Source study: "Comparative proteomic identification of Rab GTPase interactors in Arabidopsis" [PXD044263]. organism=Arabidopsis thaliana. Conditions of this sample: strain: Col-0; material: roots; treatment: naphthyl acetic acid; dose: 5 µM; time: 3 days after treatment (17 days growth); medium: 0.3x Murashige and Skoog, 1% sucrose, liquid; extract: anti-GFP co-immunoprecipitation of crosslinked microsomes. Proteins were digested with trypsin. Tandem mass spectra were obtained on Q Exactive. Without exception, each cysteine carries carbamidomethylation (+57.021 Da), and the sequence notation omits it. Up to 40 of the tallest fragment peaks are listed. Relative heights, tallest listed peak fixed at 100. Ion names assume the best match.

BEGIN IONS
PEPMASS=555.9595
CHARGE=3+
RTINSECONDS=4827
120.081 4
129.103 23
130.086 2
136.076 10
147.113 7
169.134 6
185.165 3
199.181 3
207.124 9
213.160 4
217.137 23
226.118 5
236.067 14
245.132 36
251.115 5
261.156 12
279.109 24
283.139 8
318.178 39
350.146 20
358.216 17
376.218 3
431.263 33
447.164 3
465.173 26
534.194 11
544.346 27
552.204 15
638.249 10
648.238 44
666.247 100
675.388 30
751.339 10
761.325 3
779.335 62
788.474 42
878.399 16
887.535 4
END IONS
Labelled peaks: 147.11 y1 +K | 261.16 y2 +N | 318.18 y3 +G | 431.26 y4 +I | 544.35 y5 +L | 675.39 y6 +M | 788.47 y7 +I | 887.54 y8 +V | 279.11 b2 +(+26.02)-DH | 350.15 b3 +A | 465.17 b4 +D | 552.20 b5 +S | 666.25 b6 +N | 779.34 b7 +I | 878.40 b8 +V | 129.10 y1-H2O | 130.09 y1-NH3 | 447.16 b4-H2O | 534.19 b5-H2O | 648.24 b6-H2O | 761.33 b7-H2O | 251.12 a2 | 638.25 a6 | 751.34 a7 | 185.17 int. IV-CO | 213.16 int. IV | 217.14 int. IM-CO | 245.13 int. IM | 358.22 int. IML
Potential peptides: {"(+26.02)-DHADSNIVIMLIGNK": "90%"}
Calculated mass: 1664.8556 Da
Explained intensity: 91%
Bonds covered: 13 of 14
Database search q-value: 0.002
Order not fixed by the main ion series: D1-H2